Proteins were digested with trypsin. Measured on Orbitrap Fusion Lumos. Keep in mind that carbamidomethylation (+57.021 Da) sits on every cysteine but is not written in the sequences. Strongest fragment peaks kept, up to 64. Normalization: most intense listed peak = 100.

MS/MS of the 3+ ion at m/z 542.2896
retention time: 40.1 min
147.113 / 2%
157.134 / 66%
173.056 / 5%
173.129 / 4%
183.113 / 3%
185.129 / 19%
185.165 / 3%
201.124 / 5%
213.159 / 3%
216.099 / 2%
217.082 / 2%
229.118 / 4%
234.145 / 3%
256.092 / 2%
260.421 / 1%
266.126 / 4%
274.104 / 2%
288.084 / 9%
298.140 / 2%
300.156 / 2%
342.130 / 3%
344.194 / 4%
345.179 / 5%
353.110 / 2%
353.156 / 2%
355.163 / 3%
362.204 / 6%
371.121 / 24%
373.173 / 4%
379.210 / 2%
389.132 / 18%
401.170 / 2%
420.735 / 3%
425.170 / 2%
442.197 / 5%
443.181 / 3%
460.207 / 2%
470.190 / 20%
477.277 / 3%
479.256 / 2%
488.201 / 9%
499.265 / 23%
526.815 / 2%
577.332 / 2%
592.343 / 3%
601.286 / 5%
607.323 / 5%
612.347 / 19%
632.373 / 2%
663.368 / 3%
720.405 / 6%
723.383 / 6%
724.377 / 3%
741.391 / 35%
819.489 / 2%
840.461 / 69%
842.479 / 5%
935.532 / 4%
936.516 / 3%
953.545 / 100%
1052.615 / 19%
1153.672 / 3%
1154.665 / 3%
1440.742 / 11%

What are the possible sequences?
ALDGDTVIVEIHQSK (99%)

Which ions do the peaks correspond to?
147.113 y1, 234.145 y2, 362.204 y3, 499.265 y4, 612.347 y5, 741.391 y6, 840.461 y7, 420.735 y7(2+), 953.545 y8, 477.277 y8(2+), 1052.615 y9, 526.815 y9(2+), 1153.672 y10, 577.332 y10(2+), 663.368 y12(2+), 1440.742 y13, 185.129 b2, 300.156 b3, 344.194 y3-H2O, 345.179 y3-NH3, 723.383 y6-H2O, 935.532 y8-H2O, 936.516 y8-NH3, 157.134 a2, 173.056 DG internal, 173.129 TV-CO internal, 183.113 TV-H2O internal, 185.165 VI-CO internal, 201.124 TV internal, 213.159 VI internal, 216.099 QS internal, 217.082 DT internal, 229.118 LD internal, 256.092 GDT-H2O internal, 266.126 HQ internal, 274.104 GDT internal, 288.084 DGD internal, 353.156 HQS internal, 373.173 GDTV internal, 379.210 IHQ internal, 389.132 DGDT internal, 401.170 LDGD internal, 1154.665 y10 iso1

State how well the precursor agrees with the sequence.
Expected m/z 542.2895; deviation +0.1 ppm.